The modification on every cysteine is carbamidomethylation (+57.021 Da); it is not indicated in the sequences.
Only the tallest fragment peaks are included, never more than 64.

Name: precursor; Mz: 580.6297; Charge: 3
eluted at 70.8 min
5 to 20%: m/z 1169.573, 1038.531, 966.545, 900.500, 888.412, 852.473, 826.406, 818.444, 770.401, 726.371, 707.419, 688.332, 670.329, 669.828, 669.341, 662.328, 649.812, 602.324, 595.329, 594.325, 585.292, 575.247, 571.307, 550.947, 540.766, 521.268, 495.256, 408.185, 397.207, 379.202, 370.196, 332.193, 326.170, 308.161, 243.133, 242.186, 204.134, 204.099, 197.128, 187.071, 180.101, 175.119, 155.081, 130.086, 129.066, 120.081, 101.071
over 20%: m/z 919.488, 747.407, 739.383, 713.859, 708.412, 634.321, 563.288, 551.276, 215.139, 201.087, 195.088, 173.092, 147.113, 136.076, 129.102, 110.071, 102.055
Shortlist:
  AEIKEMGEIHRELNA, probability 0.99
Mods: none
Theoretical neutral mass: 1738.8672 Da
Error: +0.0 ppm
Explained intensity: 28%
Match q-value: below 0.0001
Precursor neutral mass: 1738.867 Da
Order taken from the database: A1-E2, G7-E8, R11-L13, N14-A15
Peak labels:
- 204.099: y2
- 602.324: y5
- 739.383: y6
- 370.196: y6^2
- 852.473: y7
- 1038.531: y9
- 1169.573: y10
- 585.292: y10^2
- 649.812: y11^2
- 713.859: y12^2
- 770.401: y13^2
- 201.087: b2
- 571.307: b5
- 888.412: b8
- 187.071: y2-NH3
- 826.406: y14-NH3^2
- 173.092: a2
- 102.055: E immonium
- 110.071: H immonium
Likely co-fragmented peptide: EITALAPSTMK [z=2] - y1 147.113, b2 243.133, y3 379.202, y5 563.288, y6 634.321, y7 747.407, y8 818.444, y9 919.488

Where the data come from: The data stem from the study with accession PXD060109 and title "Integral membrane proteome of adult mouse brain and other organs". The material is from Mus musculus. Recorded for this sample: genotype: wild type; material: intestine; extract: integral membrane fraction (carbonate-extracted); time: adult. The enzyme used for digestion was trypsin.